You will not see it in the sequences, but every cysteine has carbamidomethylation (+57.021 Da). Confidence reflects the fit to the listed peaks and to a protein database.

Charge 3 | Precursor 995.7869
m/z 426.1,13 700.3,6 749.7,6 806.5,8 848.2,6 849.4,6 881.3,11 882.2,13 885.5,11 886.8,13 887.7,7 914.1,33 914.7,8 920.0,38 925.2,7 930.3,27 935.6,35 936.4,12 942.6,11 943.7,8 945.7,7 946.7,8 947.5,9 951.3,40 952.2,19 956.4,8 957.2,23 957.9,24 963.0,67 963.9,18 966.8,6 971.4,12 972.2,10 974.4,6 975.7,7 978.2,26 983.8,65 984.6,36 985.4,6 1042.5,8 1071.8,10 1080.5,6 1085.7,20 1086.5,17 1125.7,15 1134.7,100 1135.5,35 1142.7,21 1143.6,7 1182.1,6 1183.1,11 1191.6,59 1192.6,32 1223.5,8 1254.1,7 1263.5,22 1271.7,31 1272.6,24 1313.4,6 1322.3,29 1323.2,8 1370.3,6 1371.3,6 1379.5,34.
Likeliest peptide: EVNTCNPSTITGTLS(ph)RLSLDEDEEPK
Match probability: 35%
Other possibilities: EVNTCNPSTIT(ph)GTLSRLSLDEDEEPK - 30%; EVNTCNPSTITGT(ph)LSRLSLDEDEEPK - 15%; EVNTCNPSTITGTLSRLS(ph)LDEDEEPK - 15%
Protein match: Adhesion G protein-coupled receptor B2 (Adgrb2, Q8CGM1)
Organism: Mus musculus
Fragment assignments, taking the likeliest candidate:
b4-18: 426.1
b17-98^2: 914.1
y24^3: 920.0
y16^2: 935.6
y8-18: 956.4
b18-98^2: 957.9
y8: 974.4
y18^2: 1042.5
b20-98^2: 1071.8
y20-98^2 or y19^2: 1085.7
y20-18^2: 1125.7
y20^2: 1134.7
y21-98^2: 1142.7
y21^2: 1191.6
y22^2: 1271.7
y23^2: 1322.3
y24^2: 1379.5

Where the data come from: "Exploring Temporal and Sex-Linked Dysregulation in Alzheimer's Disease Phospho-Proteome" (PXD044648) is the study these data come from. The sample comes from Mus musculus. The sample: material: hippocampus; time: 9 months of age; extract: TiO2-enriched phosphopeptides. Digestion of the proteins employed trypsin. Which instrument and fragmentation? LTQ Orbitrap Elite and CID. Expect fragment mass errors of up to 0.5 m/z.